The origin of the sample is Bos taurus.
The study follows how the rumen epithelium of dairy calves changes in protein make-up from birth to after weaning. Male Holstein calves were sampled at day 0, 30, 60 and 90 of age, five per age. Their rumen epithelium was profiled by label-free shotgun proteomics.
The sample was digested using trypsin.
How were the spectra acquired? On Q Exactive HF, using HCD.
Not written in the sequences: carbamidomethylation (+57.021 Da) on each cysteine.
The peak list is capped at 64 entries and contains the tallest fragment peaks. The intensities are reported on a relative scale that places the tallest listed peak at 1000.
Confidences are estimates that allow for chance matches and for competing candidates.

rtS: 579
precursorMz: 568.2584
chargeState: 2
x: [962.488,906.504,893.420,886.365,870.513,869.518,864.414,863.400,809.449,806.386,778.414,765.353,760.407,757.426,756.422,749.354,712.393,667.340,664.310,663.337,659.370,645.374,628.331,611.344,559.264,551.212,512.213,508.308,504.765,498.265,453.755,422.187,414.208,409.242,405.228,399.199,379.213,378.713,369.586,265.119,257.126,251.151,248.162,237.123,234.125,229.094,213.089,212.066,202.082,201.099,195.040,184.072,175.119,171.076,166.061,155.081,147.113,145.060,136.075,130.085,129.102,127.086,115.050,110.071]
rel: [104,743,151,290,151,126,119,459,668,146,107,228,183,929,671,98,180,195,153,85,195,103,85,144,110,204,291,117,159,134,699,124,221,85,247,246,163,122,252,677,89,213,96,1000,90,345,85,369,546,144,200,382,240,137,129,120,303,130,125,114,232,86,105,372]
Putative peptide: SGGAGGSNTNWK
ID confidence: 90%
Modified residues: none
Theoretical neutral mass: 1134.5054 Da
Share of listed intensity explained: 16%
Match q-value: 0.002
Organism: Bos taurus
Residues the ladder does not order: S1-G2, S7-W11
Assignments: b3 = 202.082 | y8 = 863.400 | b3-H2O = 184.072 | y1 = 147.113 | y1-H2O = 129.102 | y7 = 806.386 | b2 = 145.060 | y1-NH3 = 130.085 | precursor-H2O++ = 559.264 | y6 = 749.354